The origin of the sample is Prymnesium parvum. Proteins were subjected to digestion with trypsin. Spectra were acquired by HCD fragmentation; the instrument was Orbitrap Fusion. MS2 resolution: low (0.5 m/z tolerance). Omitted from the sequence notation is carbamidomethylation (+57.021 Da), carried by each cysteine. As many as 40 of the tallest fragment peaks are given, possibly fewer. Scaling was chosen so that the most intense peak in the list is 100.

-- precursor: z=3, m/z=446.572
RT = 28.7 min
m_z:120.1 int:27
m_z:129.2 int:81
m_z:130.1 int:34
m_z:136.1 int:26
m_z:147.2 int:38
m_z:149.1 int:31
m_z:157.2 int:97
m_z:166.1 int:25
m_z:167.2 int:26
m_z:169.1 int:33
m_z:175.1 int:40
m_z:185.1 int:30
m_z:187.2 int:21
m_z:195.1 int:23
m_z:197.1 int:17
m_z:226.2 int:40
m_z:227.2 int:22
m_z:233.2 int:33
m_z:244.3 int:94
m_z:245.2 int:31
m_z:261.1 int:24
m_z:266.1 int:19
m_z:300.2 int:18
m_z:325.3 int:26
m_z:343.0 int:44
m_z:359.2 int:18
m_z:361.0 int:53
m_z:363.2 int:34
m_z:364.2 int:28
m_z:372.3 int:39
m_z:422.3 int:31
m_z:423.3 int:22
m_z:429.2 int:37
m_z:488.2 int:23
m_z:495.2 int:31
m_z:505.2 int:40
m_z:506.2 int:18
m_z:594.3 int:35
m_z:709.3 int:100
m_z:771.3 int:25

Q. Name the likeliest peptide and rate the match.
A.
  KVPPPAPYEDPK (near certain, 99%)

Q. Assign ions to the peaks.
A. 147.2 is y1; 244.3 is y2; 359.2 is y3; 488.2 is y4; 325.3 is b3; 422.3 is b4; 129.2 is y1-H2O; 226.2 is y2-H2O; 136.1 is Imm-Y

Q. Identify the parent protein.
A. 60S ribosomal protein L7a (AB1Y20_004130, A0AB34J8A0), residues 11 to 22.